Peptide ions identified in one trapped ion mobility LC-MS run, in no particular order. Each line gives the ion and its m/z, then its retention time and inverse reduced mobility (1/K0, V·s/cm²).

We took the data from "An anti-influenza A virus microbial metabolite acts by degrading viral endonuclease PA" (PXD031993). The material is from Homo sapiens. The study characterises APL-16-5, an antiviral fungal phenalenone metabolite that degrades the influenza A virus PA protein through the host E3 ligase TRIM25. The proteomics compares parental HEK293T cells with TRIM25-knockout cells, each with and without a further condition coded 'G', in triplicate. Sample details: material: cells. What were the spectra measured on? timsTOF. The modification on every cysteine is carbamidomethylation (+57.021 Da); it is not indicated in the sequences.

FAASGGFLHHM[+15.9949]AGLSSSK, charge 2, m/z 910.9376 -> 1/K0 1.203, RT 24.8 min
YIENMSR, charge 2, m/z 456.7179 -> 1/K0 0.821, RT 12.2 min
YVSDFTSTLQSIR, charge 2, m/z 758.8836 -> 1/K0 1.042, RT 56.2 min
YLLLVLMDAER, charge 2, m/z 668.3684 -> 1/K0 0.993, RT 81.7 min
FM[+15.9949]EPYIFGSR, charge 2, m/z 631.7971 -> 1/K0 0.930, RT 51.6 min
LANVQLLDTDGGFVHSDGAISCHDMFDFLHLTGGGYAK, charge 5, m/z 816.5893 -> 1/K0 1.034, RT 80.1 min
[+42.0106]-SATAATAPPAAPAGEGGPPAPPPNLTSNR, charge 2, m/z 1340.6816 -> 1/K0 1.289, RT 46.2 min
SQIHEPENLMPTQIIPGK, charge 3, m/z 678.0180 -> 1/K0 0.848, RT 51.4 min
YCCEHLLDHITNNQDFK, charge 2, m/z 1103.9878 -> 1/K0 1.238, RT 39.2 min
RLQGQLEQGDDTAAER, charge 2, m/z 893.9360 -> 1/K0 1.097, RT 11.3 min
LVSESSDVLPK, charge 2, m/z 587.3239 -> 1/K0 0.935, RT 28.4 min
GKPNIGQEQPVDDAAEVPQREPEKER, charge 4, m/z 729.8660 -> 1/K0 0.972, RT 18.4 min
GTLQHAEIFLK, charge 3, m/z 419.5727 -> 1/K0 0.792, RT 36.3 min
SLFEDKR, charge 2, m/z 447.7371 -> 1/K0 0.801, RT 12.8 min
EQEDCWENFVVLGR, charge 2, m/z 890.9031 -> 1/K0 1.099, RT 70.3 min
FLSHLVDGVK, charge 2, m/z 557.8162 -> 1/K0 0.935, RT 33.8 min
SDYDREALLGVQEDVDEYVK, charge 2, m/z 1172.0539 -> 1/K0 1.262, RT 63.8 min
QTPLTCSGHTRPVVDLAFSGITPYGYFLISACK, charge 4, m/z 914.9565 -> 1/K0 0.927, RT 80.7 min
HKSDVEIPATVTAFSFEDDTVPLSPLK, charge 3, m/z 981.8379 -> 1/K0 1.049, RT 74.8 min
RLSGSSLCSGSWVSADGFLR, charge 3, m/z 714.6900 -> 1/K0 0.887, RT 58.8 min
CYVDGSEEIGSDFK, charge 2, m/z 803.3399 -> 1/K0 1.030, RT 37.6 min
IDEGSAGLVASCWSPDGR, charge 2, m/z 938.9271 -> 1/K0 1.119, RT 48.9 min
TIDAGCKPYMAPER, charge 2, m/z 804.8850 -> 1/K0 1.092, RT 19.7 min
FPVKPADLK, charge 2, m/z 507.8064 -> 1/K0 0.901, RT 25.3 min
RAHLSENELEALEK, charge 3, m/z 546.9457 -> 1/K0 0.829, RT 25.8 min
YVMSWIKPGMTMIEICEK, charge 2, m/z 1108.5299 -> 1/K0 1.264, RT 72.4 min
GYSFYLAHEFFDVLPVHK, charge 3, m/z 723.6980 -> 1/K0 0.960, RT 79.3 min
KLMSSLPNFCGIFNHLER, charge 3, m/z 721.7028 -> 1/K0 0.952, RT 69.3 min
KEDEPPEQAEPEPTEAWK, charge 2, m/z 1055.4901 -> 1/K0 1.179, RT 26.2 min
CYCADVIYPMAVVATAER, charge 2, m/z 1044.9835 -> 1/K0 1.206, RT 73.2 min
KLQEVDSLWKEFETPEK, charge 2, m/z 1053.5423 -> 1/K0 1.210, RT 57.0 min
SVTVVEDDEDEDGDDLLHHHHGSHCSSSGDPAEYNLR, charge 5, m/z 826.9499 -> 1/K0 1.037, RT 31.1 min
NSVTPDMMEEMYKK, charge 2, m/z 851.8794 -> 1/K0 1.070, RT 38.9 min
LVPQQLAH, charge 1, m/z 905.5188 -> 1/K0 1.214, RT 22.3 min
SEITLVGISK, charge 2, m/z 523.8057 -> 1/K0 0.877, RT 43.0 min
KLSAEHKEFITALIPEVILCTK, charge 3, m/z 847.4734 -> 1/K0 0.997, RT 70.8 min
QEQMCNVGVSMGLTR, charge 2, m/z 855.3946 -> 1/K0 1.082, RT 42.0 min
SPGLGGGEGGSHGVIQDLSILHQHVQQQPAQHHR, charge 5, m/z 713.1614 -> 1/K0 0.973, RT 38.3 min
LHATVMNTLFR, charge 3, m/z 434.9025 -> 1/K0 0.768, RT 45.1 min
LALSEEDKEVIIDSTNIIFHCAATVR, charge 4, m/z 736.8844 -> 1/K0 0.967, RT 80.8 min
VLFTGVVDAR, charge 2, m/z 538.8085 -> 1/K0 0.897, RT 46.5 min
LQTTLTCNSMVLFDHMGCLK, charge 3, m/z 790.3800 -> 1/K0 1.024, RT 68.5 min
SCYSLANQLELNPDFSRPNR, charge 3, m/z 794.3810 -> 1/K0 0.987, RT 54.2 min
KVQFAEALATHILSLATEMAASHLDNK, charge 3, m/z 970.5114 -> 1/K0 1.201, RT 88.5 min
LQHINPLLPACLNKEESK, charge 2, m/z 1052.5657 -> 1/K0 1.212, RT 39.6 min
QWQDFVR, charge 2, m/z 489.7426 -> 1/K0 0.852, RT 38.9 min
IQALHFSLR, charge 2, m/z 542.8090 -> 1/K0 0.902, RT 42.4 min
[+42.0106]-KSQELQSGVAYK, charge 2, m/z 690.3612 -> 1/K0 0.975, RT 16.3 min
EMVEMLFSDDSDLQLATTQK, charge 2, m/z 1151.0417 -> 1/K0 1.282, RT 75.8 min
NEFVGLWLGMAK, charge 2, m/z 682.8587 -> 1/K0 0.987, RT 78.9 min
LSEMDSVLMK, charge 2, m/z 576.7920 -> 1/K0 0.913, RT 42.6 min
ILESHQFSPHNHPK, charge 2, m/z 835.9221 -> 1/K0 1.094, RT 8.1 min
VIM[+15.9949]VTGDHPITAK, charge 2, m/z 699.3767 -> 1/K0 1.037, RT 20.9 min
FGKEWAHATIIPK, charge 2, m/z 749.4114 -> 1/K0 1.071, RT 33.4 min
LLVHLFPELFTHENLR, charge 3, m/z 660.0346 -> 1/K0 0.942, RT 72.1 min
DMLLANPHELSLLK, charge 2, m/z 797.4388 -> 1/K0 1.124, RT 64.8 min
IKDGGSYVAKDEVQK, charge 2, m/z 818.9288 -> 1/K0 1.089, RT 8.4 min
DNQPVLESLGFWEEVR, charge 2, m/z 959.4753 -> 1/K0 1.144, RT 83.0 min
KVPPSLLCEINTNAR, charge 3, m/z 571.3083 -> 1/K0 0.830, RT 42.0 min
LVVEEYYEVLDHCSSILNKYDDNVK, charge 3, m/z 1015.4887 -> 1/K0 1.124, RT 69.6 min
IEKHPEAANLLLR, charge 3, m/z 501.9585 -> 1/K0 0.765, RT 27.4 min
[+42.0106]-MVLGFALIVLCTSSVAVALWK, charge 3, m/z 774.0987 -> 1/K0 0.932, RT 74.1 min